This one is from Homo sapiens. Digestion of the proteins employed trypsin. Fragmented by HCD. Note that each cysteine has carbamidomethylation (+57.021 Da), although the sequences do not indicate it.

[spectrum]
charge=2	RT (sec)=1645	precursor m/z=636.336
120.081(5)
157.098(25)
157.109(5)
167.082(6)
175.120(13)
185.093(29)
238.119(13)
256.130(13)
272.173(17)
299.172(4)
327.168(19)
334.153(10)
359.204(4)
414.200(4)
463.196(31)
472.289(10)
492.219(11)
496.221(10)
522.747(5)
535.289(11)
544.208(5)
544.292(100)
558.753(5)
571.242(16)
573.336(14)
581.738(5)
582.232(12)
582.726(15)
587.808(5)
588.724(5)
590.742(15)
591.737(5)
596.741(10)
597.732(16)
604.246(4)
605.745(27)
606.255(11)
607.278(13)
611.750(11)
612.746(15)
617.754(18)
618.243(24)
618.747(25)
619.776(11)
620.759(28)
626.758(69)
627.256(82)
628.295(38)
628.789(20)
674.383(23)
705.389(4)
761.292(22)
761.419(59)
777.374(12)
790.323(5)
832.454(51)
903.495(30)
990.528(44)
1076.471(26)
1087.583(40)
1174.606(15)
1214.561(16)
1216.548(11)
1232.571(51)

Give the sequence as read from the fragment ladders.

Precursor m/z 636.336, charge 2+, neutral mass 1270.657 Da.

Series: y; read from: C-terminus; start: water plus a proton (19.018):
y1 175.120: +156.102 = R
y2 272.173: +97.053 = P
y4 472.289: +200.116 = possibly L/I + S, or T + V
y5 573.336: +101.047 = T
y6 674.383: +101.047 = T
y7 761.419: +87.036 = S
y8 832.454: +71.035 = A
y9 903.495: +71.041 = A
y10 990.528: +87.033 = S
y11 1087.583: +97.055 = P
y12 1174.606: +87.023 = S
Whole peptide (MH+) minus the last y ion: 97.06 = P

That gives PSPSAASTT<200.116>PR; these steps do not settle the rest.

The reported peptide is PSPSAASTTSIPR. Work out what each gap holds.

The gap of 200.116 is SI, calculated 200.116.
Its calculated mass is 1270.652 Da, and the precursor gives 1270.657.

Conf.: confident, 99%
Identified fragments:
mz,ion
157.098,a2
157.109,y1-H2O
167.082,b2-H2O
175.120,y1
185.093,b2
238.119,internal PSA-H2O
256.130,internal PSA
272.173,y2
327.168,internal PSAA
414.200,internal PSAAS
472.289,y4
535.289,y11-H2O^2
544.292,y11^2
573.336,y5
587.808,y12^2
674.383,y6
761.419,y7
832.454,y8
903.495,y9
990.528,y10
1087.583,y11
1174.606,y12